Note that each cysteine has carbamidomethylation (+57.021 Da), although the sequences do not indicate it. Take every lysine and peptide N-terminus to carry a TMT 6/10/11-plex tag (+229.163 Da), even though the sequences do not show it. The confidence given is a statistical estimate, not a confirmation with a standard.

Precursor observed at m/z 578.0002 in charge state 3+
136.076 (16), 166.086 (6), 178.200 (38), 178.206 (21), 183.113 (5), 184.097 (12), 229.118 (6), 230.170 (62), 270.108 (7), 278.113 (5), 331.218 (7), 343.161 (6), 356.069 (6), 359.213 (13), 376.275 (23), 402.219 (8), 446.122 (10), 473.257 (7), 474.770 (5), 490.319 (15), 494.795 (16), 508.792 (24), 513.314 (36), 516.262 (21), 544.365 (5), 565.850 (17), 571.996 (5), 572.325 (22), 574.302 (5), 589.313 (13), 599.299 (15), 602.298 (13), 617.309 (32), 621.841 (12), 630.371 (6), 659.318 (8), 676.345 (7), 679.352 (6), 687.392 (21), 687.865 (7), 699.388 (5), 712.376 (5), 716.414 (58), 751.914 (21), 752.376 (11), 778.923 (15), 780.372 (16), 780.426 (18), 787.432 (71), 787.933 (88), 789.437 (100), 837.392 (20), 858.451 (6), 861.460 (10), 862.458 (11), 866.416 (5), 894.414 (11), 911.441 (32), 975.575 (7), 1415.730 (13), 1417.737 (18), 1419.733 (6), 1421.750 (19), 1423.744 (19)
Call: ENEGKPENK, probability 99%
Molecular formula: C66[13C]12H129N16[15N]3O24 | Theoretical neutral mass: 1730.9771 Da | Mass error: +0.9 ppm | Intensity explained: 28% | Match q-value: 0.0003 | Species: Mus musculus | Neutral mass: 1730.979 Da | Stretches of unproven order: P6-E7
Assignments:
136.076 16 ?
166.086 6 ?
178.200 38 ?
178.206 21 ?
183.113 5 ?
184.097 12 ?
229.118 6 ?
230.170 62 intact tag
270.108 7 ?
278.113 5 ?
331.218 7 a1
343.161 6 ?
356.069 6 ?
359.213 13 b1
376.275 23 y1
402.219 8 ?
446.122 10 ?
473.257 7 b2
474.770 5 ?
490.319 15 y2
494.795 16 ?
508.792 24 b5++
513.314 36 ?
516.262 21 ?
544.365 5 ?
565.850 17 y6++
571.996 5 precursor-H2O+++
572.325 22 precursor-NH3+++
574.302 5 a3
589.313 13 ?
599.299 15 ?
602.298 13 b3
617.309 32 ?
621.841 12 b7++
630.371 6 y7++
659.318 8 b4
676.345 7 ?
679.352 6 ?
687.392 21 y8++
687.865 7 ?
699.388 5 y4-NH3
712.376 5 ?
716.414 58 y4
751.914 21 ?
752.376 11 ?
778.923 15 ?
780.372 16 ?
780.426 18 ?
787.432 71 ?
787.933 88 ?
789.437 100 ?
837.392 20 ?
858.451 6 ?
861.460 10 ?
862.458 11 ?
866.416 5 ?
894.414 11 ?
911.441 32 ?
975.575 7 ?
1415.730 13 ?
1417.737 18 ?
1419.733 6 ?
1421.750 19 ?
1423.744 19 ?

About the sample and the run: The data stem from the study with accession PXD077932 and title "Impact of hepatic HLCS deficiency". The sample derives from Mus musculus. Recorded for this sample: run type: fraction series; material: liver; genotype: Hlcs floxed; time: 24 h fasted; tmt mix: eGFP-injected control and iCre-injected Hlcs liver knockout; fraction: 17. Cleaved with trypsin. Which instrument and fragmentation? Orbitrap Fusion Lumos and HCD.